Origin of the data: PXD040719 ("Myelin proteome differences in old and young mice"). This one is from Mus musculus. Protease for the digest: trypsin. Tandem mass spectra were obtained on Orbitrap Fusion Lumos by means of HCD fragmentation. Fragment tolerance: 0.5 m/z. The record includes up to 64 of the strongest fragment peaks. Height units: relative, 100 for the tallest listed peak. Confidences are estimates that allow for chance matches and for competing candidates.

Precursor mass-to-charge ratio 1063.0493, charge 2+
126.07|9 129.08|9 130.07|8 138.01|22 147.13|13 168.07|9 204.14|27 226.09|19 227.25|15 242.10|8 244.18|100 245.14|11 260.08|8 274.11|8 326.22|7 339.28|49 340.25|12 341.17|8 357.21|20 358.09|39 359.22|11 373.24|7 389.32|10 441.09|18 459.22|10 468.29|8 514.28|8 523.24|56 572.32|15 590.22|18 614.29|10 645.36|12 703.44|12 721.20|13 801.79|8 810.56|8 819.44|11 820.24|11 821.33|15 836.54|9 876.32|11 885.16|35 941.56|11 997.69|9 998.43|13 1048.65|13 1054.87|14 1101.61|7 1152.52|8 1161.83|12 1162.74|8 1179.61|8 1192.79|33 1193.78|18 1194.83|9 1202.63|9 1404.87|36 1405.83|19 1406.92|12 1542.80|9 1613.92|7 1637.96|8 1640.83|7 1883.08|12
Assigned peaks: y1-H2O+ at 129.08, y1+ at 147.13, y2-H2O+ at 226.09, y2+ at 244.18, y3-H2O+ at 339.28, y3+ at 357.21, b3+ at 358.09, b3+ iso1 at 359.22, y4-NH3+ at 468.29, b5-H2O+ at 572.32, b5+ at 590.22, y11-H2O++ at 645.36, b6+ at 721.20, y7+ at 810.56, y14++ at 819.44, b16++ at 941.56, y17++ at 997.69, y10+ at 1192.79, y10+ iso1 at 1193.78, b10+ at 1202.63, y12+ at 1404.87, y12+ iso1 at 1405.83, b14+ at 1640.83
Suggested sequence: MPEMTMPDIRLPEVQLPK
Posterior probability: 99%
Modifications: none | Chemical formula: C93H157N23O27S3 | Mass error: +2.8 ppm | Intensity explained: 49% | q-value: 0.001 | Source protein: Periaxin (Prx, O55103) | Position in protein: 648-665 | Organism: Mus musculus | Observed mass: 2124.084 Da | Residues whose order the peaks leave open: P2-E3, P7-D8, I9-R10, P12-V14